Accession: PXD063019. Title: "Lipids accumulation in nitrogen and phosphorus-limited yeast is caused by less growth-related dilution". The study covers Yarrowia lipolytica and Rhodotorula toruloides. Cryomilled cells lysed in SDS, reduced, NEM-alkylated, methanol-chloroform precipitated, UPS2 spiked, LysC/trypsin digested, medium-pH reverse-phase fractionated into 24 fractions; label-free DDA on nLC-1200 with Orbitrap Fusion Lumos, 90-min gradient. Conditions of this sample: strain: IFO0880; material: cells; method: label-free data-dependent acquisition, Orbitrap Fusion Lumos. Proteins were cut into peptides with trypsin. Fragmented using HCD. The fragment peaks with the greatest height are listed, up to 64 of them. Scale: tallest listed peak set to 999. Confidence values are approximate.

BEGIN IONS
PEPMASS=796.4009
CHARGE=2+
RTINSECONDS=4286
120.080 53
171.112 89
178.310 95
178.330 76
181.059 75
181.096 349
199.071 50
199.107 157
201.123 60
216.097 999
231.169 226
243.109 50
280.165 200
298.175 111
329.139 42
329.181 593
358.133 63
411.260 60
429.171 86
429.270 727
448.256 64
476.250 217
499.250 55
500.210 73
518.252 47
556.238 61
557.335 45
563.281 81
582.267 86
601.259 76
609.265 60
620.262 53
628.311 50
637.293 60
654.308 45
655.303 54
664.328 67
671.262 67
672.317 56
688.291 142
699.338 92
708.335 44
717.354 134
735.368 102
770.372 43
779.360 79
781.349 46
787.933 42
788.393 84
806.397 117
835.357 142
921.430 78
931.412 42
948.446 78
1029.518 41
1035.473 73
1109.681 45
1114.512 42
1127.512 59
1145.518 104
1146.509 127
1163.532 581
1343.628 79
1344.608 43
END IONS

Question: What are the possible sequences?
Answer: SQIFSTAADNQPTVL, secure

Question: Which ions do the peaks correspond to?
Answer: 216.097 b2 | 429.270 y4 | 329.181 b3 | 1163.532 b11 | 181.096 int(PT-H2O) | 231.169 y2 | 476.250 b4 | 280.165 int(PTV-H2O) | 199.107 int(PT) | 717.354 b7-H2O | 1146.509 b11-NH3 | 806.397 b8 | 298.175 int(PTV) | 1145.518 b11-H2O | 735.368 b7 | 171.112 int(PT-CO) | 429.171 int(ADNQ) | 788.393 b8-H2O | 563.281 b5 | 1343.628 b13-H2O | 921.430 b9 | 1035.473 b10 | 664.328 b6 | 448.256 a4 | 358.133 int(DNQ) | 411.260 y4-H2O | 201.123 int(TV) | 120.080 Imm-F | 199.071 b2-NH3 | 243.109 int(NQ) | 1344.608 b13-NH3 | 1029.518 y10

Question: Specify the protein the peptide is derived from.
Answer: non-chaperonin molecular chaperone ATPase (RHTO0S_03e07932g, A0A061AMC0, Rhodotorula toruloides), residues 455 to 469 (shared; other genes: 3).